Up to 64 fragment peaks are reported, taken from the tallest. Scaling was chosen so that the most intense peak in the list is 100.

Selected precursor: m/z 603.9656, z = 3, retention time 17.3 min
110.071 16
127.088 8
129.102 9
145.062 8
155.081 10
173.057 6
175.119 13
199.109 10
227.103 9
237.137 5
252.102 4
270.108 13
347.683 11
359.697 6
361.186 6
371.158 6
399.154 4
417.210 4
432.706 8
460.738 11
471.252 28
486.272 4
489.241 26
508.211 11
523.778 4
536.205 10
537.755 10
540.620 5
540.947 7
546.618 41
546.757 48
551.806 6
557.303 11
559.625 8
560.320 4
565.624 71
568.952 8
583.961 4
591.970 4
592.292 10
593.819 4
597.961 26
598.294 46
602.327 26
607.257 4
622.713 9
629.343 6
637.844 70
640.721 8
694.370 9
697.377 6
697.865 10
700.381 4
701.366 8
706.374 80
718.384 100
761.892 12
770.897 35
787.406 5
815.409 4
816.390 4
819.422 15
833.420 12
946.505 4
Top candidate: DGPEHATRLN[+0.9840]GTAKGER (very high, 99%)
Formula: C73H120N26O28
Intensity explained: 83%
Bond coverage: 13 of 16
Protein match: Segment polarity protein dishevelled homolog DVL-3 (DVL3, Q92997)
Residues: 150-166
Organism: Homo sapiens
Neutral mass: 1808.875 Da
Peak labels: {"110.071": "H immonium", "127.088": "int(GP-28)", "145.062": "a2", "155.081": "int(GP)", "173.057": "b2", "175.119": "y1", "199.109": "int(PE-28)", "227.103": "int(PE)", "252.102": "b3-18", "270.108": "b3", "359.697": "y7(2+)", "361.186": "y3", "371.158": "a4", "399.154": "b4", "417.210": "y8(2+)", "432.706": "b8(2+)", "489.241": "b9(2+)", "536.205": "b5", "537.755": "b10-18(2+)", "546.618": "y15(3+)", "546.757": "b10(2+)", "551.806": "y10(2+)", "560.320": "y5", "565.624": "y16(3+)", "593.819": "y11-17(2+)", "597.961": "prec-18(3+)", "598.294": "prec-17(3+)", "602.327": "y11(2+)", "607.257": "b6", "629.343": "y12-17(2+)", "637.844": "y12(2+)", "697.377": "y13-18(2+)", "697.865": "y13-17(2+)", "700.381": "y7-18", "701.366": "y7-17", "706.374": "y13(2+)", "718.384": "y7", "761.892": "y14-18(2+)", "770.897": "y14(2+)", "815.409": "y8-18", "816.390": "y8-17", "819.422": "y15(2+)", "833.420": "y8", "946.505": "y9"}

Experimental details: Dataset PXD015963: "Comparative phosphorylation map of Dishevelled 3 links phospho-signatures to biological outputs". Species of origin: Homo sapiens. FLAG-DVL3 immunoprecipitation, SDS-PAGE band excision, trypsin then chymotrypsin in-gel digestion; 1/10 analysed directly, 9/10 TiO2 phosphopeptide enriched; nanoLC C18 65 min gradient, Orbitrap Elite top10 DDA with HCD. Digest: trypsin. Fragmentation: HCD; instrument: LTQ Orbitrap Elite.